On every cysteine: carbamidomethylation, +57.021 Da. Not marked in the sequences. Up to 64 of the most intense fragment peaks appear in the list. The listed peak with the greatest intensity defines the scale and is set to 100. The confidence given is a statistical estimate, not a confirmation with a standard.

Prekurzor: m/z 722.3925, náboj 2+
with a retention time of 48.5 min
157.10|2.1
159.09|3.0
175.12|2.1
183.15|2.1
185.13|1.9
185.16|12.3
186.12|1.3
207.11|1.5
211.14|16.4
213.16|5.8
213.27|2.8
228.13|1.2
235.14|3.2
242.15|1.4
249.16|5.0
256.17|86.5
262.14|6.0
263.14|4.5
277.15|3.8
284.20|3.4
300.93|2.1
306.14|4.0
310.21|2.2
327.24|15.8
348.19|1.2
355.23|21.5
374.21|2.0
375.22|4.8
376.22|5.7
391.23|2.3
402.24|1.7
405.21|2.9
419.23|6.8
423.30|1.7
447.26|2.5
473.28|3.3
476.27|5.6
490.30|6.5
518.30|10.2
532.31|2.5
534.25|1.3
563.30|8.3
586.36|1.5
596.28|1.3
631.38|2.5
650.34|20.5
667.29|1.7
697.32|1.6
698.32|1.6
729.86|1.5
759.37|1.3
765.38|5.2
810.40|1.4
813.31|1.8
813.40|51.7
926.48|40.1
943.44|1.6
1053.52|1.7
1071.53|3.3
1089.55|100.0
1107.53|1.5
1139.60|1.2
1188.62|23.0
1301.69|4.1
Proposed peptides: {"AALVYIYSSTLDK": "99%"}
Mods: none
Chemical formula: C67H106N14O21
Theoretical neutral mass: 1442.7657 Da
Precursor mass error: +3.3 ppm
Explained intensity: 83%
Order taken from the database: D12-K13
Annotated peaks: 1089.55 is y9; 256.17 is b3; 813.40 is y7; 926.48 is y8; 1188.62 is y10; 355.23 is b4; 650.34 is y6; 327.24 is a4; 185.16 is LV-CO internal; 518.30 is b5; 563.30 is y5; 490.30 is a5; 262.14 is y2; 213.16 is LV internal; 376.22 is LVY internal; 476.27 is y4; 249.16 is YI-CO internal; 375.22 is y3; 263.14 is VY internal; 1301.69 is y11; 277.15 is YI internal; 284.20 is ALV internal; 1071.53 is y9-H2O; 235.14 is VY-CO internal; 631.38 is b6; 447.26 is ALVY internal; 185.13 is AL internal

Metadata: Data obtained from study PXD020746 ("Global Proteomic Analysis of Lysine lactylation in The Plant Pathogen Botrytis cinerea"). The digest was prepared with trypsin. Instrument and fragmentation method: Q Exactive HF, HCD.